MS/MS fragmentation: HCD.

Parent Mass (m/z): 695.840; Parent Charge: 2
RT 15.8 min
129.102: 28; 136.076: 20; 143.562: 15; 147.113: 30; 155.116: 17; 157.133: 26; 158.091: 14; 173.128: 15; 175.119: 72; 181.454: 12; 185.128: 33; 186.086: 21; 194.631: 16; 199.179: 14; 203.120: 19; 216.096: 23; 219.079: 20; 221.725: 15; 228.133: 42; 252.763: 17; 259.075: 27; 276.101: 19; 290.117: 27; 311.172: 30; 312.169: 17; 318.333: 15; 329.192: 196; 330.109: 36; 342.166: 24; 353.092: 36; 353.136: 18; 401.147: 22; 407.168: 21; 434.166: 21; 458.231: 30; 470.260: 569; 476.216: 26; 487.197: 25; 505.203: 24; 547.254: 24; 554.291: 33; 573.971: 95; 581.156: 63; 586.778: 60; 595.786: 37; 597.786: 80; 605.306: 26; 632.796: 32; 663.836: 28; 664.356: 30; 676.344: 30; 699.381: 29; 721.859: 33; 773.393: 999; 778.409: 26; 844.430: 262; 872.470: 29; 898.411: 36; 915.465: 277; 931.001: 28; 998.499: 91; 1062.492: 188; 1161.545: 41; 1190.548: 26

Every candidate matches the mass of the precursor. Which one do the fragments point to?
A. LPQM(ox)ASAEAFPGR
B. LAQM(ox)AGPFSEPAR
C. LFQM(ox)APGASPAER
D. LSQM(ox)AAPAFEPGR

Candidate D, LSQM(ox)AAPAFEPGR. Match counts for b and y ions: 4 for A, 2 for B, 1 for C and 12 for D.

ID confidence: 99%
Ion assignments:
175.119: y(1)
329.192: y(3)
458.231: y(4)
605.306: y(5)
676.344: y(6)
773.393: y(7)
844.430: y(8)
915.465: y(9)
595.786: y(11)^2
476.216: b(4)
547.254: b(5)
1062.492: b(10)
158.091: y(1)-17
312.169: y(3)-17
998.499: y(10)-64
586.778: y(11)-18^2
311.172: b(3)-18
554.291: b(6)-64
173.128: a(2)
216.096: SQ internal
219.079: M(ox)A internal
276.101: QM(ox) internal
290.117: M(ox)AA internal
434.166: SQM(ox)A internal